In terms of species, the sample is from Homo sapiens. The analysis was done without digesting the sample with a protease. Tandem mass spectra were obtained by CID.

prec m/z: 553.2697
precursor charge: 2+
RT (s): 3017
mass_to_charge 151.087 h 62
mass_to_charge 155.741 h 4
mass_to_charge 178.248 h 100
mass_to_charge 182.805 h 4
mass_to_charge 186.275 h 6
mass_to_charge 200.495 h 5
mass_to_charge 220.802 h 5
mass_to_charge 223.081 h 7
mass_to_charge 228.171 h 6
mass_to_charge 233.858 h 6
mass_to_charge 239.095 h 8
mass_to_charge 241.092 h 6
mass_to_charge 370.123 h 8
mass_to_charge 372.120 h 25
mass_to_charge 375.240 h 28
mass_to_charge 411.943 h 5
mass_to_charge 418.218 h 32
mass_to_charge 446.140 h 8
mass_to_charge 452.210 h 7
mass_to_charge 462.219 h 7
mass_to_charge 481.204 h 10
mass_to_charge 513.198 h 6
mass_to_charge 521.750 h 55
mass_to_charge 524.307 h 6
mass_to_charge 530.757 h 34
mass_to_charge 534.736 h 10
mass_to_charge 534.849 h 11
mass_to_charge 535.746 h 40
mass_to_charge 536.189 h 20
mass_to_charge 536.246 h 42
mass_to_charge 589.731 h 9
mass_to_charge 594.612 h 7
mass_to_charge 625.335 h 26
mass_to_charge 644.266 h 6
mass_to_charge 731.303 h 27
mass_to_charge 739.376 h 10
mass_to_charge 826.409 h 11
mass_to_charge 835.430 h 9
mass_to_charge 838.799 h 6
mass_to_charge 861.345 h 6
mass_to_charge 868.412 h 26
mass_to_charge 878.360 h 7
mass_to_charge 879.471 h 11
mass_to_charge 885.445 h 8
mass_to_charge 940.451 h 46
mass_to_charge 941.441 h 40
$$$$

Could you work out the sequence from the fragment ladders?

Precursor m/z = 553.2697, charge = 2+, neutral mass = 1104.525 Da.

y ladder as read from the C-terminus, with water plus a proton (19.018) as the base:
y 481.204: +462.186 = an unread stretch
y 644.266: +163.062 = Y
y 731.303: +87.037 = S
y 878.360: +147.057 = F
Difference between MH+ and the last y ion: 227.17 = a gap (could be K + V, in either order)

b ladder, read from the N-terminal end, beginning with a proton (1.007):
b2 228.171: +227.164 = a gap (could be K + V, in either order)
b3 375.240: +147.069 = F
b5 625.335: +250.095 = a gap (could be C + F, or S + Y, in either order)
b6 739.376: +114.041 = N
b7 826.409: +87.033 = S
b8 940.451: +114.042 = N
Remainder from the last b ion to MH+ minus water: 147.07 = F

Reading, N- to C-terminus: <227.164>FSYNSNF (unresolved stretches are given as masses).

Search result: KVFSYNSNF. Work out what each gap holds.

227.164 = KV (calculated 227.163)
The peptide's calculated mass is 1104.524 Da.

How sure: secure
Assigned peaks: b2+ at 228.171, b3+ at 375.240, b8-NH3++ at 462.219, y4+ at 481.204, b5+ at 625.335, y5+ at 644.266, y6+ at 731.303, b6+ at 739.376, b7+ at 826.409, y7-NH3+ at 861.345, y7+ at 878.360, b8+ at 940.451